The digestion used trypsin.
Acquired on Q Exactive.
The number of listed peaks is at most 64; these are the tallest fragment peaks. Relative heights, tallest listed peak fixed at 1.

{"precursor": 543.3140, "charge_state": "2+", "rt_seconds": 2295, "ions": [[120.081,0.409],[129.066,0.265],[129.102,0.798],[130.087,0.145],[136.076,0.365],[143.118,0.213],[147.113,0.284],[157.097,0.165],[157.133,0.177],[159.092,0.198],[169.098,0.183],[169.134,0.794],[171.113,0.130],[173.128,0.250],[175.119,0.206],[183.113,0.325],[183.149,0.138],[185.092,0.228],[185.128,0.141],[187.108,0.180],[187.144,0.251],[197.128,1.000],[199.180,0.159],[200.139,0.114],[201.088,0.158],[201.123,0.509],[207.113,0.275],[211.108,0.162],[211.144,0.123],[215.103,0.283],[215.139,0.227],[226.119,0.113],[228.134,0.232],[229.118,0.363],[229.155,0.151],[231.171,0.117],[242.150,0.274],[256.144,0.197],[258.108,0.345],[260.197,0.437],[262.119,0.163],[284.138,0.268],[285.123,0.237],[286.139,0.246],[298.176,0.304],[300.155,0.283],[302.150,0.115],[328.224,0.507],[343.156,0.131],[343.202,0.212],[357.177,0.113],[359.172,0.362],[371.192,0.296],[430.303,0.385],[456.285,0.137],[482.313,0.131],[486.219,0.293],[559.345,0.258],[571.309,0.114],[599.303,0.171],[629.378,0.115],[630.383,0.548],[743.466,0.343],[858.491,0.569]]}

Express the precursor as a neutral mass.
1084.613 Da, which is the difference m/z − 1.00728 multiplied by 2.

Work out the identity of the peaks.
147.113,y1 +K
260.197,y2 +I
430.303,y4 +GI
559.345,y5 +E
630.383,y6 +A
743.466,y7 +L
858.491,y8 +D
129.066,b2 +GA
228.134,b3 +V
129.102,y1-H2O
130.087,y1-NH3
200.139,a3
258.108,internal-AEG
286.139,internal-AVD
300.155,internal-DLA
371.192,internal-LAEG

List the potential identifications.
GAVDLAEGIIK
Certainty: confident, 99%

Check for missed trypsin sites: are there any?
Count: 0.